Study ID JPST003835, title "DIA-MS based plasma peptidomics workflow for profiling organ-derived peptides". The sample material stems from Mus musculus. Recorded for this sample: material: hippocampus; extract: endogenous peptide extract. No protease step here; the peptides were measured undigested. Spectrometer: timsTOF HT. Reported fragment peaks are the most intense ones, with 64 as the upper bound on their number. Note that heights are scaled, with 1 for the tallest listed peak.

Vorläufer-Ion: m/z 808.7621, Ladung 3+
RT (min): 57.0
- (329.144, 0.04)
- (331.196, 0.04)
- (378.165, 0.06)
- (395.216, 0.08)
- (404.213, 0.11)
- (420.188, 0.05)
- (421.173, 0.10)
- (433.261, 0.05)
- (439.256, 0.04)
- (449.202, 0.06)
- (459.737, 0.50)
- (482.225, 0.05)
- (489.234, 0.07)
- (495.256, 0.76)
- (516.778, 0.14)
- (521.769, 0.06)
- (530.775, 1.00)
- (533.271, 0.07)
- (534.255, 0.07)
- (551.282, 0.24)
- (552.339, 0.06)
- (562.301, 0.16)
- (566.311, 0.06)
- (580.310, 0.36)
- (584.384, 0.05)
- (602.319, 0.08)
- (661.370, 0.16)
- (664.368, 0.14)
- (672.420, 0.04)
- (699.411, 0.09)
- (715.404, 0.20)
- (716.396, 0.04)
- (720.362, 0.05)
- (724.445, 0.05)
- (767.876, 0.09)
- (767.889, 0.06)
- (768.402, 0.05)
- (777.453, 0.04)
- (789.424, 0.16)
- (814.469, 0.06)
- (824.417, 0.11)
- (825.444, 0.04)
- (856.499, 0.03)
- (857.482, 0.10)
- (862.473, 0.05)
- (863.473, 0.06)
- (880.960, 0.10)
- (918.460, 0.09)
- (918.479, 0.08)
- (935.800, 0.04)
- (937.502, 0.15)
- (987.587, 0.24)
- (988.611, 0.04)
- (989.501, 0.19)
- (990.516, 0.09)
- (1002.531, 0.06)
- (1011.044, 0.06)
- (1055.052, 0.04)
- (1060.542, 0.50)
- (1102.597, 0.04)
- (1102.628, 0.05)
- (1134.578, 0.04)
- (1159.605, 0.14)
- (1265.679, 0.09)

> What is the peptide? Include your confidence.
RYLEVQEAAVYDPLLLFSANL (confidence 99%)

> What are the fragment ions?
| m/z | ion |
|---|---|
| 329.144 | internal QEA |
| 378.165 | internal VYD |
| 395.216 | b6^2 |
| 404.213 | y4 |
| 420.188 | internal FSAN |
| 433.261 | b3 |
| 439.256 | internal DPLL |
| 449.202 | internal AVYD |
| 459.737 | b7^2 |
| 489.234 | internal YDPL |
| 495.256 | b8^2 |
| 521.769 | b9-18^2 |
| 530.775 | b9^2 |
| 533.271 | y5-18 |
| 534.255 | y5-17 |
| 551.282 | y5 |
| 562.301 | b4 |
| 580.310 | b10^2 |
| 584.384 | internal PLLLF |
| 661.370 | b5 |
| 664.368 | y6 |
| 767.876 | b13^2 |
| 777.453 | y7 |
| 789.424 | b6 |
| 824.417 | b14^2 |
| 880.960 | b15^2 |
| 918.460 | b7 |
| 937.502 | b16^2 |
| 987.587 | y9 |
| 989.501 | b8 |
| 1002.531 | b17-17^2 |
| 1011.044 | b17^2 |
| 1060.542 | b9 |
| 1102.628 | y10 |
| 1159.605 | b10 |
| 1265.679 | y11 |

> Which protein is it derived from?
Corticotropin-releasing factor-binding protein (Crhbp, Q60571), residues 24 to 44.

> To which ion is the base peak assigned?
m/z 530.775 corresponds to b9^2, i.e. the first 9 residues (RYLEVQEAA), charge 2+.

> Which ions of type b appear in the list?
b3, b4, b5, b6, b7, b8, b9, b10, b13, b14, b15, b16 and b17.

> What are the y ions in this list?
y4, y5, y6, y7, y9, y10 and y11.